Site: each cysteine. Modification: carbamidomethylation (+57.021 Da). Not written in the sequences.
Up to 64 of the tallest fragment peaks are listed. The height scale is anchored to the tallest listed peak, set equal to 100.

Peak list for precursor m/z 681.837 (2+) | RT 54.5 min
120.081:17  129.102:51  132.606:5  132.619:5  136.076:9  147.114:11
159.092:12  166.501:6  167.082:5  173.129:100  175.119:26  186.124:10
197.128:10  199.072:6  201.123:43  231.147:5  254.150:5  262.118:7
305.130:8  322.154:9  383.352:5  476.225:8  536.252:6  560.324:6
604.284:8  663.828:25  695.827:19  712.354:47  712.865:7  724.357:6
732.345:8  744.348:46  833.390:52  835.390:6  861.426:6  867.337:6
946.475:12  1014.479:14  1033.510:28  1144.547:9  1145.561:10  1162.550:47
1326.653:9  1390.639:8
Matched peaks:
175.119 → y1 +R
476.225 → y3 +WD
604.284 → y4 +Q
732.345 → y5 +Q
833.390 → y6 +T
946.475 → y7 +I
1033.510 → y8 +S
1162.550 → y9 +E
201.123 → b2 +TV
1144.547 → y9-H2O
173.129 → a2
159.092 → imm. W
Interpretation: TVESITQQWDR, confident, 99%
Mods: none
Formula: C58H91N17O21
Calculated monoisotopic mass: 1361.6575 Da
Explained intensity: 47%
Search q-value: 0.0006
Neutral mass: 1361.659 Da

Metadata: enzyme=trypsin. The mass spectrometer used for acquisition was Q Exactive HF.